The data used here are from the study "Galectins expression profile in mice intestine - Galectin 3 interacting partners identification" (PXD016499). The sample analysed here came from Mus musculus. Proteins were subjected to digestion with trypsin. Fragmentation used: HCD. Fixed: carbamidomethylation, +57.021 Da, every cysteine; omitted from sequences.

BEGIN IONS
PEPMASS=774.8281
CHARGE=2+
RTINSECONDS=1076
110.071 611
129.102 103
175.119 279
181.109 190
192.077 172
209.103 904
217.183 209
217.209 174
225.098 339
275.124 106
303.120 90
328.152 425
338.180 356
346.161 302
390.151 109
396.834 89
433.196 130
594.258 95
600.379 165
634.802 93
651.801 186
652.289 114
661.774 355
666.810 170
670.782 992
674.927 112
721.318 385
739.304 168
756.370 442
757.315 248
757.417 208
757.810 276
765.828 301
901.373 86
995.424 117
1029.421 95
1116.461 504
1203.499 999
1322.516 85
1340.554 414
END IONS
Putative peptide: AHHSSQEMSSEYR
Confidence: very strong
Also possible: none close
Elemental formula: C62H93N21O24S; Monoisotopic mass: 1547.6423 Da; Error: -0.4 ppm; Matched intensity: 67%; Backbone bonds with an ion: 8 of 12; Precursor neutral mass: 1547.642 Da; Residues whose order the peaks leave open: E7-E11
What each peak is:
  110.071 imm. H
  175.119 y(1)
  181.109 a(2)
  209.103 b(2)
  225.098 internal-HS
  275.124 internal-HH
  328.152 b(3)-18
  338.180 y(2)
  346.161 b(3)
  433.196 b(4)
  661.774 y(11)-18(2+)
  670.782 y(11)(2+)
  739.304 y(12)(2+)
  765.828 prec-18(2+)
  901.373 y(7)
  1029.421 y(8)
  1116.461 y(9)
  1203.499 y(10)
  1340.554 y(11)